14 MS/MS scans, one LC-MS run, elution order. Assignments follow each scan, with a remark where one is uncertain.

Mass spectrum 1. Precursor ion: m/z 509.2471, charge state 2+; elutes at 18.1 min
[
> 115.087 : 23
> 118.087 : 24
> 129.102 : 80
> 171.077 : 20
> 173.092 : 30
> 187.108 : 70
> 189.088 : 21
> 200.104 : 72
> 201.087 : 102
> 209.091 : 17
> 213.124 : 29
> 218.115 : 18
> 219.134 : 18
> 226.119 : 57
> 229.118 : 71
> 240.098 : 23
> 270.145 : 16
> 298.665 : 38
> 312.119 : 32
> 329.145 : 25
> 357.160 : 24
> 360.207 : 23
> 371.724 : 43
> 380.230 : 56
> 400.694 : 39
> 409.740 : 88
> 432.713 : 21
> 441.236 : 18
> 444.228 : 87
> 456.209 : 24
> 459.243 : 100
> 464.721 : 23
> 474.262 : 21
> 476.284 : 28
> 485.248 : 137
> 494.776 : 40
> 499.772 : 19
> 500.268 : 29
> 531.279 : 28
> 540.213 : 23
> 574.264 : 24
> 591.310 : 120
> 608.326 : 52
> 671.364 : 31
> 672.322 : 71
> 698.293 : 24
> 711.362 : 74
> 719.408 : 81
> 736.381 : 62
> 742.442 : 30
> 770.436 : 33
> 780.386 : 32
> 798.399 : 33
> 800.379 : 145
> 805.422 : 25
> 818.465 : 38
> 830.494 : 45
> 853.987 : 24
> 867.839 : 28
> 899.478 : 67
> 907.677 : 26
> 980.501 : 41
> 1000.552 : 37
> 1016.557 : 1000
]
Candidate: KPAM(+15.99)PMQQA - very likely
Chemical formula: C42H72N12O13S2 | Intensity explained: 21% | Source protein: Protein transport protein Sec23B (SEC23B, Q15437)
Annotated peaks:
m/z 200.104: y2-H2O
m/z 201.087: y2-NH3
m/z 218.115: y2
m/z 329.145: y3-NH3
m/z 380.230: b4-CH4SO
m/z 400.694: b7²⁺
m/z 444.228: b4
m/z 456.209: b8-NH3²⁺
m/z 464.721: b8²⁺
m/z 574.264: y5
m/z 608.326: b6-CH4SO
m/z 672.322: b6
m/z 736.381: b7-CH4SO
m/z 800.379: b7

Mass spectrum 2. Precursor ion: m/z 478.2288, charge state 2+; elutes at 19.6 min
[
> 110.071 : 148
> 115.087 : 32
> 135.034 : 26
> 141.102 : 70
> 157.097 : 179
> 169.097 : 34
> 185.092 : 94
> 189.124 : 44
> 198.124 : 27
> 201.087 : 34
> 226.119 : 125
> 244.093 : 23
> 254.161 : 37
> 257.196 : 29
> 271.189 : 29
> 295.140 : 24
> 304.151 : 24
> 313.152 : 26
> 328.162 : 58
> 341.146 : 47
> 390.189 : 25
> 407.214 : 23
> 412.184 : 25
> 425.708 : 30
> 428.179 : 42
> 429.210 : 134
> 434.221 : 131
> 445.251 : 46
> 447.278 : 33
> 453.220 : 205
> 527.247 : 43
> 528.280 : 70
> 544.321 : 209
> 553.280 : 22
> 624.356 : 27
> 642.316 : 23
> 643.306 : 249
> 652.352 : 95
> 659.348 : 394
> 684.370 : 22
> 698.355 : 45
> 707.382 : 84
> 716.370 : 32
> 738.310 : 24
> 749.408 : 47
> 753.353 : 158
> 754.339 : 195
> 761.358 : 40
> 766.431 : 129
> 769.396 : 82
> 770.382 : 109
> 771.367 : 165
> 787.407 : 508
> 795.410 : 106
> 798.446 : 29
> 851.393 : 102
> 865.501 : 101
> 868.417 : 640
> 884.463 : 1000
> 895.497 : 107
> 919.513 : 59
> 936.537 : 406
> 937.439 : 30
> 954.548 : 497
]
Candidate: SPQDVTTHA - near certain
Chemical formula: C39H62N12O16 | Intensity explained: 32% | Source protein: Pre-mRNA-processing-splicing factor 8 (PRPF8, Q6P2Q9)
Annotated peaks:
m/z 110.071: immonium H
m/z 157.097: a2
m/z 185.092: b2
m/z 295.140: b3-H2O
m/z 313.152: b3
m/z 328.162: y3
m/z 341.146: int(PQD)
m/z 425.708: y8-H2O²⁺
m/z 428.179: b4
m/z 429.210: y4
m/z 527.247: b5
m/z 528.280: y5
m/z 642.316: int(PQDVTT)
m/z 643.306: y6
m/z 753.353: y7-H2O
m/z 754.339: y7-NH3
m/z 771.367: y7
m/z 851.393: y8-NH3
m/z 868.417: y8

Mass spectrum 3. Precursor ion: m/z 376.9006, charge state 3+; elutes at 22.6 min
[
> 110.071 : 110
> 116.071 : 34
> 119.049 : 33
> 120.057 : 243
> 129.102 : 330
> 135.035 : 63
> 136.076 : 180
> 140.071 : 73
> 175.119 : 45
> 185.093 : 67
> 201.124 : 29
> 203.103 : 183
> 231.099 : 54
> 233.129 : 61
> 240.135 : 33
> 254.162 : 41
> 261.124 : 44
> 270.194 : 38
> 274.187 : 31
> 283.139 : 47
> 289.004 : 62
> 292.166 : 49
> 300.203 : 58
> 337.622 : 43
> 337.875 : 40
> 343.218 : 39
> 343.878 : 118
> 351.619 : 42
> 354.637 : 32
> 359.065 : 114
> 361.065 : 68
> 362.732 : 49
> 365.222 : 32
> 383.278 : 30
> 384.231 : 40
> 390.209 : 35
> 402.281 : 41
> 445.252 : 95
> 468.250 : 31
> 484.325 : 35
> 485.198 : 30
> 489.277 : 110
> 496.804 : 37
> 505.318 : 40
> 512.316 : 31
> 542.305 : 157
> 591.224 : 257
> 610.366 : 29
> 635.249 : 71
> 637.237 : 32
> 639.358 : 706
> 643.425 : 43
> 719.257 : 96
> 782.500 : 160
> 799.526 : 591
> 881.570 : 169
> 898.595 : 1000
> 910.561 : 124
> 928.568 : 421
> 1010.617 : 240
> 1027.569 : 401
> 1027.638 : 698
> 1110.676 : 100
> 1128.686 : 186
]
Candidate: TEVRQLKRV - near certain
Chemical formula: C48H89N17O14 | Intensity explained: 41% | Source protein: Protein O-mannose kinase (POMK, Q9H5K3)
Annotated peaks:
m/z 203.103: a2
m/z 231.099: b2
m/z 274.187: y2
m/z 300.203: y7³⁺
m/z 343.218: y8³⁺
m/z 402.281: y3
m/z 505.318: y8-H2O²⁺
m/z 643.425: y5
m/z 782.500: y6-NH3
m/z 799.526: y6
m/z 881.570: y7-NH3
m/z 898.595: y7
m/z 1010.617: y8-NH3
m/z 1027.638: y8
m/z 1128.686: prec

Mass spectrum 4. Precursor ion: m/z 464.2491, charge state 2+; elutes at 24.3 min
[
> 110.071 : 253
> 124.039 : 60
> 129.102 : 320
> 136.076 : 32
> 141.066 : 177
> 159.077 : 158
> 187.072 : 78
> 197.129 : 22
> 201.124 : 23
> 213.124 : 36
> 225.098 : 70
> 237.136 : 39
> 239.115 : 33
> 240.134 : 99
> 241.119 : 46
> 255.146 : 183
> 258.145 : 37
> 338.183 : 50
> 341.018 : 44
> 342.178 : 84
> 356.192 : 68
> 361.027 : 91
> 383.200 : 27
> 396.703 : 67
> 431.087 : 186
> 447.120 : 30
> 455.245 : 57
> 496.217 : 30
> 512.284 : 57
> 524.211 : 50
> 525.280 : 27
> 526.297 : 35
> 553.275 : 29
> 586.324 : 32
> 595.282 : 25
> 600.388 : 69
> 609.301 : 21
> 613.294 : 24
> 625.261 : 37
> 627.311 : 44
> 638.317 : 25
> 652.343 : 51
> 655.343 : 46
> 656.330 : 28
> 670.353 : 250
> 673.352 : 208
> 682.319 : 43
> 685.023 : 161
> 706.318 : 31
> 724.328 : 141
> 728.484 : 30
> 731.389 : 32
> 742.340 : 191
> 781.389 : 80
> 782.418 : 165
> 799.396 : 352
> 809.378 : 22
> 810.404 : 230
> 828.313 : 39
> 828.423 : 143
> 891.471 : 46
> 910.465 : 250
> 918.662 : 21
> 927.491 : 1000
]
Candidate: KEGSALSHV - near certain
Chemical formula: C39H66N12O14 | Intensity explained: 53% | Source protein: Protein LSM12 (LSM12, Q3MHD2)
Annotated peaks:
m/z 110.071: immonium H
m/z 237.136: y2-H2O
m/z 240.134: b2-H2O
m/z 241.119: b2-NH3
m/z 255.146: y2
m/z 258.145: b2
m/z 338.183: int(LSH)
m/z 342.178: y3
m/z 396.703: b8-H2O²⁺
m/z 455.245: prec-H2O²⁺
m/z 526.297: y5
m/z 586.324: b6
m/z 652.343: y7-H2O
m/z 655.343: b7-H2O
m/z 656.330: b7-NH3
m/z 670.353: y7
m/z 673.352: b7
m/z 781.389: y8-H2O
m/z 782.418: a8
m/z 799.396: y8
m/z 810.404: b8
m/z 927.491: prec

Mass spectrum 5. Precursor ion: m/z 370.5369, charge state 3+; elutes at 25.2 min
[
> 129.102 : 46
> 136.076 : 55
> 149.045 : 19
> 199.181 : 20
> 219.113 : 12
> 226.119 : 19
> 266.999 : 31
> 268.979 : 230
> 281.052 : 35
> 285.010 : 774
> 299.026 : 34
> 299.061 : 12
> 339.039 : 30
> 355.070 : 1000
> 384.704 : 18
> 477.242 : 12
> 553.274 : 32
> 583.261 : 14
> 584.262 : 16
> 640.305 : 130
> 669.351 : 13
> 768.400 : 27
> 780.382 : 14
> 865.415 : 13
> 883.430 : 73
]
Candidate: LIDKSTNRY - very likely
Chemical formula: C48H80N14O16 | Intensity explained: 14% | Source protein: Caspase recruitment domain-containing protein 8 (CARD8, Q9Y2G2)
Annotated peaks:
m/z 136.076: immonium Y
m/z 199.181: a2
m/z 384.704: y6²⁺
m/z 553.274: y4
m/z 640.305: y5
m/z 768.400: y6
m/z 865.415: y7-H2O
m/z 883.430: y7

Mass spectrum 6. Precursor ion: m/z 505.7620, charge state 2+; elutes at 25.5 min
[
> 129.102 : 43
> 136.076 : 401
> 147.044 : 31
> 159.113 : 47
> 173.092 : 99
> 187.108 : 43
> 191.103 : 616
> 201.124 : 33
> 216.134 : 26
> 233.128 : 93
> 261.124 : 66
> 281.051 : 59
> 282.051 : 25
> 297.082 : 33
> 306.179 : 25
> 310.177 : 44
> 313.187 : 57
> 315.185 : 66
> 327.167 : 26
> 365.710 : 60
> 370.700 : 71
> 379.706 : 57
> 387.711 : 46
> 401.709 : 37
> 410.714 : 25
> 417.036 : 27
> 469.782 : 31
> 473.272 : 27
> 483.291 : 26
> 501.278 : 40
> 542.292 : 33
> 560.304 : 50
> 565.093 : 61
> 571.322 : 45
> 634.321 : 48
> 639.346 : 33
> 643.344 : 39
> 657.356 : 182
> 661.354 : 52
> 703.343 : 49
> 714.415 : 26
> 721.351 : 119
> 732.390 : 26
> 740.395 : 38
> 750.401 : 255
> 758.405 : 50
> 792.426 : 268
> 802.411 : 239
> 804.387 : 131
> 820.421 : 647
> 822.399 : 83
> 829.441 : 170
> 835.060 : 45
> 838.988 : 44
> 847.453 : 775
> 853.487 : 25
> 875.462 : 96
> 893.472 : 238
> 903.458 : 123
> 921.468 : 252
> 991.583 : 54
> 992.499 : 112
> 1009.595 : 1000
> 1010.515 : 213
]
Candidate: YPSKSASVTA - near certain
Chemical formula: C44H71N11O16 | Intensity explained: 63% | Source protein: Apoptosis-stimulating of p53 protein 2 (TP53BP2, Q13625)
Annotated peaks:
m/z 136.076: immonium Y
m/z 159.113: int(SV-CO)
m/z 173.092: y2-H2O
m/z 187.108: int(SV)
m/z 191.103: y2
m/z 201.124: int(VT)
m/z 216.134: int(SK)
m/z 233.128: a2
m/z 261.124: b2
m/z 313.187: int(PSK)
m/z 401.709: b8-H2O²⁺
m/z 410.714: b8²⁺
m/z 634.321: b6
m/z 703.343: b7-H2O
m/z 721.351: b7
m/z 732.390: y8-H2O
m/z 750.401: y8
m/z 792.426: a8
m/z 802.411: b8-H2O
m/z 820.421: b8
m/z 829.441: y9-H2O
m/z 847.453: y9
m/z 893.472: a9
m/z 903.458: b9-H2O
m/z 921.468: b9
m/z 1010.515: prec

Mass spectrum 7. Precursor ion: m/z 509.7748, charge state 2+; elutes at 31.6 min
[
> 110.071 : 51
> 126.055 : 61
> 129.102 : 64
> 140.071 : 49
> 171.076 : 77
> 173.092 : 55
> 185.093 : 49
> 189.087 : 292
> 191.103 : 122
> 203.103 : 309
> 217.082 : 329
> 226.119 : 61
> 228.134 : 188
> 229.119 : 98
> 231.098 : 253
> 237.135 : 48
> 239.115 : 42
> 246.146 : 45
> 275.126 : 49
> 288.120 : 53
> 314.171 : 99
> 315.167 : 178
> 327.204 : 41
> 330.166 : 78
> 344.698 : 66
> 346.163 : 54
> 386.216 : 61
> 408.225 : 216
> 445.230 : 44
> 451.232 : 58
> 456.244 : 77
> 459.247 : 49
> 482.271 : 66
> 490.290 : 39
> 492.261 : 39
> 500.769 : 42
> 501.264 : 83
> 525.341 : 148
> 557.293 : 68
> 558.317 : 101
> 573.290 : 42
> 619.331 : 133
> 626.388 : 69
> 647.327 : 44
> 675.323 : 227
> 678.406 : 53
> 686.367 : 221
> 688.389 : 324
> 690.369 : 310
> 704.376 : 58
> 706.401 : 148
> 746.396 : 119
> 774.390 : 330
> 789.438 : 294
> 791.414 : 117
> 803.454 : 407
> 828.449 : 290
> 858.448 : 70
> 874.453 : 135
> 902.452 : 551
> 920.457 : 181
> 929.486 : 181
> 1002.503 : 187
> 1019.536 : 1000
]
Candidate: SPKLVTSDTA - very likely
Chemical formula: C43H75N11O17 | Intensity explained: 11% | Source protein: E3 ubiquitin-protein ligase RNF135 (RNF135, Q8IUD6)
Annotated peaks:
m/z 173.092: y2-H2O
m/z 185.093: b2
m/z 191.103: y2
m/z 288.120: y3-H2O
m/z 456.244: b9-H2O²⁺
m/z 500.769: prec-H2O²⁺
m/z 501.264: prec-NH3²⁺
m/z 525.341: b5
m/z 626.388: b6
m/z 828.449: b8

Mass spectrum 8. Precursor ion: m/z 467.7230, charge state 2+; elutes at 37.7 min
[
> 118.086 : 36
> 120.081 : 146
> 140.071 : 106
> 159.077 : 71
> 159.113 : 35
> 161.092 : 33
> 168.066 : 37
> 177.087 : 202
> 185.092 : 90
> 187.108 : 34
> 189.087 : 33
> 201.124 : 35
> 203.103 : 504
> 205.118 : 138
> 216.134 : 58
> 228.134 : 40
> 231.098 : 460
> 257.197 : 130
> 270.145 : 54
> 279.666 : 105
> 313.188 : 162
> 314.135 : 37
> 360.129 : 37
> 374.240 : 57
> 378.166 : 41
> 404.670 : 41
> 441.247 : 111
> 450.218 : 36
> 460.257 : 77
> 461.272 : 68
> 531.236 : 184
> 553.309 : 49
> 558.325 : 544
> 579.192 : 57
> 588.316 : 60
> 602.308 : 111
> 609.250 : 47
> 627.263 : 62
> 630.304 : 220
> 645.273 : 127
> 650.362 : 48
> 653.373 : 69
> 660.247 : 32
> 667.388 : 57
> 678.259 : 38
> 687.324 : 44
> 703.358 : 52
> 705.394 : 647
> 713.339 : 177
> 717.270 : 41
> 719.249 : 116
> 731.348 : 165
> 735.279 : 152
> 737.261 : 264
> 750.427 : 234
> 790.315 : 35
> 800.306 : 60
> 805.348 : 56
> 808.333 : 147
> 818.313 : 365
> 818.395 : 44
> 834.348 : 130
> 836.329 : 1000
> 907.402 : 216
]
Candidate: SPETTEISA - very likely
Chemical formula: C38H63N9O18 | Intensity explained: 7% | Source protein: Breast carcinoma-amplified sequence 1 (BCAS1, O75363)
Annotated peaks:
m/z 159.077: y2-H2O
m/z 177.087: y2
m/z 185.092: b2
m/z 314.135: b3
m/z 627.263: b6-H2O
m/z 645.273: b6
Probable second peptide in the scan: TEFPSKQV [z=2] - y1 118.086, b2 231.098, y3 374.240, b3 378.166, y4 461.272, y5 558.325, y6 705.394

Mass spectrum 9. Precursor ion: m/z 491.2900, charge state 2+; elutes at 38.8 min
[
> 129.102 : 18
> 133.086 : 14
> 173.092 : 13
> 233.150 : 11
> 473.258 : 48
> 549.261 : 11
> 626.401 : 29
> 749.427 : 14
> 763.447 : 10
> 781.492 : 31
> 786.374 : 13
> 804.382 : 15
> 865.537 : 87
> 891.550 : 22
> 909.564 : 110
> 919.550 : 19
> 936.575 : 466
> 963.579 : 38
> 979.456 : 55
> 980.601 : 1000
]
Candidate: AEVHKAITI - very likely
Chemical formula: C44H76N12O13 | Intensity explained: 3% | Source protein: Dyslexia-associated protein KIAA0319-like protein (KIAA0319L, Q8IZA0)
Annotated peaks:
m/z 173.092: a2
m/z 233.150: y2
m/z 749.427: b7
m/z 781.492: y7

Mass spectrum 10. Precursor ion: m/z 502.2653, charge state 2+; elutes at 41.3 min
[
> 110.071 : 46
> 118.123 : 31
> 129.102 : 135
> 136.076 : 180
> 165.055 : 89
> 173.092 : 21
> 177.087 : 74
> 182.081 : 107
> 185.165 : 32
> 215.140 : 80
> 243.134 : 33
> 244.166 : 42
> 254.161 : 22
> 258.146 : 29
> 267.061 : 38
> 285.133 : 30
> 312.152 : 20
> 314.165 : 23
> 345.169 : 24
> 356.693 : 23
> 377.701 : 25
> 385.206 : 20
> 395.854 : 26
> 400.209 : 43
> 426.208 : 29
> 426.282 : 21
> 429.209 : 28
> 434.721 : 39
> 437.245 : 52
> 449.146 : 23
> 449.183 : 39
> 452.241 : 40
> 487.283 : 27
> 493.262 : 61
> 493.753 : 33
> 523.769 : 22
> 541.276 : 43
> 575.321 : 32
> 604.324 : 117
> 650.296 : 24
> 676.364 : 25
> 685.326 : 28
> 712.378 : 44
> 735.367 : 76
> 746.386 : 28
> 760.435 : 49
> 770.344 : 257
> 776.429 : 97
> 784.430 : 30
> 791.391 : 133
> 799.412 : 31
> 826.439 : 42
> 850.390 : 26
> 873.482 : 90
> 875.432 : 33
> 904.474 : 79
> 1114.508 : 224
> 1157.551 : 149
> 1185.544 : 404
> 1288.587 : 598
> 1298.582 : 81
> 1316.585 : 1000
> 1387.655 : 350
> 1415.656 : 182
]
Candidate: KEGIFHSSV - very likely
Chemical formula: C45H70N12O14 | Intensity explained: 8% | Source protein: Pro-interleukin-16 (IL16, Q14005)
Annotated peaks:
m/z 110.071: immonium H
m/z 258.146: b2
m/z 356.693: b6²⁺
m/z 400.209: b7²⁺
m/z 429.209: y4
m/z 434.721: b8-H2O²⁺
m/z 493.262: prec-H2O²⁺
m/z 493.753: prec-NH3²⁺
m/z 575.321: b5
m/z 712.378: b6
m/z 746.386: y7
m/z 799.412: b7
m/z 875.432: y8

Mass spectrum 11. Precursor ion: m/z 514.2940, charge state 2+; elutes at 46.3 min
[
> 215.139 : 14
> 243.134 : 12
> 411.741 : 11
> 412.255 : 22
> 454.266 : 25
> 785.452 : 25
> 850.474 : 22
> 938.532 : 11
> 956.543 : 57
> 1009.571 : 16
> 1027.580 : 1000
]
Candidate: LEVQSNPKI - toss-up
Annotated peaks:
m/z 215.139: a2
m/z 243.134: b2
m/z 454.266: y4-NH3
m/z 785.452: y7
m/z 1027.580: prec

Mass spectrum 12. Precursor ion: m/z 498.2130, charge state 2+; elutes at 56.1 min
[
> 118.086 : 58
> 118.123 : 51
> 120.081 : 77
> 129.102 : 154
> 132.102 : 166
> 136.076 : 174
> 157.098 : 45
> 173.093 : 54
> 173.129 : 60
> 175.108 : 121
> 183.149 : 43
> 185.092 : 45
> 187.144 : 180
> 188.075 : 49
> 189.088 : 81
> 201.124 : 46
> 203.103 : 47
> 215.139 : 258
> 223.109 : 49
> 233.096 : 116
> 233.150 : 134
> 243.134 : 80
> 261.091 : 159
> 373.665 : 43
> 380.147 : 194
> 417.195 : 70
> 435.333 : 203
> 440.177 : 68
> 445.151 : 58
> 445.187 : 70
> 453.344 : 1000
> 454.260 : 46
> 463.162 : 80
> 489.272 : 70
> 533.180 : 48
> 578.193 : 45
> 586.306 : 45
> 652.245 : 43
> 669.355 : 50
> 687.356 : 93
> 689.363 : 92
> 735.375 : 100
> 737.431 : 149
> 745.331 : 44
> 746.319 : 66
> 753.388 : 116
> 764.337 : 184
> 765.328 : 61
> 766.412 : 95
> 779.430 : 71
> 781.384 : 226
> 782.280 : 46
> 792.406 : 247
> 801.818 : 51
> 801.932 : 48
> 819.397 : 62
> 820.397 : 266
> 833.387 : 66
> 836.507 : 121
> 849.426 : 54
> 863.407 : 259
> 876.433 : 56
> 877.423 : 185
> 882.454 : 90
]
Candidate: MEEGMGQTI - very likely
Chemical formula: C39H66N10O16S2 | Intensity explained: 12% | Source protein: E3 ubiquitin-protein ligase ARIH1 (ARIH1, Q9Y4X5)
Annotated peaks:
m/z 132.102: y1
m/z 215.139: y2-H2O
m/z 233.096: a2
m/z 233.150: y2
m/z 261.091: b2
m/z 578.193: b5

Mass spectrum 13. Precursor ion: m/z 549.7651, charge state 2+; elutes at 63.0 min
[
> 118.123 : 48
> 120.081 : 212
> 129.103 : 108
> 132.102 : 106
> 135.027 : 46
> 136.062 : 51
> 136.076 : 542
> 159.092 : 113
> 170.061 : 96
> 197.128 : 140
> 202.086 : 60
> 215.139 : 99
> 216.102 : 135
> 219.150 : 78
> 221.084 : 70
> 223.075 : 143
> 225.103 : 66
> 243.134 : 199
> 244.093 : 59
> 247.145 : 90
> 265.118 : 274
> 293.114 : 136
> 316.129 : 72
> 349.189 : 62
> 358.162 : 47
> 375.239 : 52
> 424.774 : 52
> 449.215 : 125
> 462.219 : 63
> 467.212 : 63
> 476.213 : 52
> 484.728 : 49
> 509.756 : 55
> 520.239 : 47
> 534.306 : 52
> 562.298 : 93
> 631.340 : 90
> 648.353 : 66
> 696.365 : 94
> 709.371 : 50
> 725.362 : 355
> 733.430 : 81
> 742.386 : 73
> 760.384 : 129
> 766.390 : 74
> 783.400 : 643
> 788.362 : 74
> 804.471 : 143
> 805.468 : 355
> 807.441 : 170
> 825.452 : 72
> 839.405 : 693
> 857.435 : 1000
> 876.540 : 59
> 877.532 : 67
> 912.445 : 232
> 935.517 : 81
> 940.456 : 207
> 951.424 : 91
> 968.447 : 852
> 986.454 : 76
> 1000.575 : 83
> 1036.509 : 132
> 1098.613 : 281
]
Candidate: WESSFSRTV - very likely
Chemical formula: C49H71N13O16 | Intensity explained: 14% | Source protein: NADH dehydrogenase [ubiquinone] 1 beta subcomplex subunit 11, mitochondrial (NDUFB11, Q9NX14)
Annotated peaks:
m/z 120.081: immonium F
m/z 159.092: immonium W
m/z 316.129: b2
m/z 375.239: y3
m/z 696.365: y6
m/z 783.400: y7
m/z 912.445: y8

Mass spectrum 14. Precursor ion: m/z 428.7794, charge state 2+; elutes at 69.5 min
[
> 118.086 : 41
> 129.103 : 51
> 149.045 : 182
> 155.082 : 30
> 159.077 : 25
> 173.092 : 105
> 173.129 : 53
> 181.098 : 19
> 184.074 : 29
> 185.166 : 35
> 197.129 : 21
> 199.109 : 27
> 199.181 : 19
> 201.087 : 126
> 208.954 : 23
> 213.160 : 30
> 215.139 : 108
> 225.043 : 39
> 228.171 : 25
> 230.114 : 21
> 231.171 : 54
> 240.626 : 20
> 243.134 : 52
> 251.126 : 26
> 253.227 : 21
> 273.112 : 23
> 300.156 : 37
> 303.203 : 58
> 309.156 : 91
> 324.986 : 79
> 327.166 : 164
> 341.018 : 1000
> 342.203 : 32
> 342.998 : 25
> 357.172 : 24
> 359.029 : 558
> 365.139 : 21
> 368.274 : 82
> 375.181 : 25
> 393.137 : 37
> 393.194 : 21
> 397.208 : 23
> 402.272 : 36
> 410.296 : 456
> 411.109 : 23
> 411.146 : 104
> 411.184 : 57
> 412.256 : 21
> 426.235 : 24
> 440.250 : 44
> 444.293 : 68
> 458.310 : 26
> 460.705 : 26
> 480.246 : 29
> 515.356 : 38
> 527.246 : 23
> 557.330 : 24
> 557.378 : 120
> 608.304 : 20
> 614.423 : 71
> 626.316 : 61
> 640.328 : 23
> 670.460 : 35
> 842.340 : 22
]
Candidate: LEVLVKGV - very likely
Chemical formula: C40H73N9O11 | Intensity explained: 9% | Source protein: ATP-dependent RNA helicase DDX55 (DDX55, Q8NHQ9)
Annotated peaks:
m/z 118.086: y1
m/z 215.139: a2
m/z 243.134: b2
m/z 303.203: y3
m/z 342.203: b3
m/z 402.272: y4
m/z 515.356: y5
m/z 614.423: y6

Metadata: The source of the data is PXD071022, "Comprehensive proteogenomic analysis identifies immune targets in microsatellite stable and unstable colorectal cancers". Taxonomy: Homo sapiens. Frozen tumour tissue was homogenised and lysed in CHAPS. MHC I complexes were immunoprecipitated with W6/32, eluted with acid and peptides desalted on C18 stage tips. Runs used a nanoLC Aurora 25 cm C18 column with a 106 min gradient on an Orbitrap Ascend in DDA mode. Experimental condition: material: primary tumor tissue (large intestine); clinical group: mucinous adenocarcinoma; extract: HLA class I peptides (W6/32 immunoprecipitation). No enzymatic digestion preceded the measurement of these peptides. These spectra were measured on Orbitrap Ascend.